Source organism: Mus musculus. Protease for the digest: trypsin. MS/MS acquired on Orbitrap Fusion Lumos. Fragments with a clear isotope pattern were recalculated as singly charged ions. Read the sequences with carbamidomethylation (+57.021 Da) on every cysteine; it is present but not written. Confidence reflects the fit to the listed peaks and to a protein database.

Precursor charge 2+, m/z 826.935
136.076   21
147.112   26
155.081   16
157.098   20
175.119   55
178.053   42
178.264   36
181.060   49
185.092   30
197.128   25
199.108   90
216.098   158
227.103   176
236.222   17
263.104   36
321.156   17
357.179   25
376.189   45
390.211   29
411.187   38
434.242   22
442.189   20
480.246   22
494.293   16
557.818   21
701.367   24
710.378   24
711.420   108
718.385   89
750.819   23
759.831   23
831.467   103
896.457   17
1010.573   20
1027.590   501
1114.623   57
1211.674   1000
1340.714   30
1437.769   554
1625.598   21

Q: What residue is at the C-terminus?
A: Arginine [R].

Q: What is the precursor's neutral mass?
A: First m/z − 1.00728, then × 2: 1651.855 Da.

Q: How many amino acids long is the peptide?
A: 15 residues in total.

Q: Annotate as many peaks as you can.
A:
175.119 y1 +R
390.211 y3 +SQ
718.385 y6 +SQL
831.467 y7 +L
1027.590 y9 +PV
1114.623 y10 +S
557.818 y10++
1211.674 y11 +P
1340.714 y12 +E
1437.769 y13 +P
216.098 b2 +SQ
442.189 b4 +PE
710.378 y13-H2O++
157.098 int(PS-CO)
185.092 int(PS)
197.128 int(PV)
199.108 int(PE-CO)
227.103 int(PE)
411.187 int(PEPS)

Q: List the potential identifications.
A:
* SQPEPSPVLSQLSQR: very strong